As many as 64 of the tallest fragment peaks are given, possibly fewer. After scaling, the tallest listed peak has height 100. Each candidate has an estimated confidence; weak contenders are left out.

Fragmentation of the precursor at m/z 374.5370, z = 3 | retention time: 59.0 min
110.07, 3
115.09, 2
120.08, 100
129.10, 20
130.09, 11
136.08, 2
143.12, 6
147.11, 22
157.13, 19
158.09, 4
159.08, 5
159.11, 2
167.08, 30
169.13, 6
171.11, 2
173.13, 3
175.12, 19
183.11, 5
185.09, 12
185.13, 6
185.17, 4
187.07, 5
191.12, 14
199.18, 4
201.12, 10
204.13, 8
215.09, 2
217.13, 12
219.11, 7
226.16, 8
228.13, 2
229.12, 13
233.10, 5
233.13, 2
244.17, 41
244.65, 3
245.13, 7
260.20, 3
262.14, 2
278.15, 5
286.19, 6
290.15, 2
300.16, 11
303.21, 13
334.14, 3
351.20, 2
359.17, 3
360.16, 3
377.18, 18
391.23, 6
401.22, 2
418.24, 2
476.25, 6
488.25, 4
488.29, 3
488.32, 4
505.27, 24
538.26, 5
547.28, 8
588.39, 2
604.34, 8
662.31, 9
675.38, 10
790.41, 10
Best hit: FALDAVSDRK (0.98)
PTMs: none; Chemical formula: C49H80N14O16; Error: +1.3 ppm; Intensity explained: 44%; Backbone bonds with an ion: 8 of 9; From protein: Putative iron-sulfur cluster-binding protein (HMPREF0397_1653, D5REL8); Position in protein: 403-412; Taxon: Fusobacterium nucleatum
Fragment matches:
| m/z | ion |
|---|---|
| 120.08 | imm. F |
| 505.27 | y4 |
| 147.11 | y1 |
| 129.10 | y1-H2O |
| 191.12 | a2 |
| 303.21 | y2 |
| 130.09 | y1-NH3 |
| 300.16 | int ALD |
| 675.38 | y6 |
| 790.41 | y7 |
| 604.34 | y5 |
| 219.11 | b2 |
| 286.19 | y2-NH3 |
| 488.25 | b9^2+ |
| 359.17 | int SDR |
| 418.24 | y3 |
| 401.22 | y3-NH3 |

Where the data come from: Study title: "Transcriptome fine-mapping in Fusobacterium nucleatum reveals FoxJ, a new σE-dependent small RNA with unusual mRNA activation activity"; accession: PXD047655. The sample material stems from Fusobacterium nucleatum subsp. nucleatum ATCC 23726. Recorded for this sample: strain: ATCC 23726; material: cells; genome: NZ_CP028109.1. Cleaved with trypsin. Acquired on Orbitrap Fusion with HCD.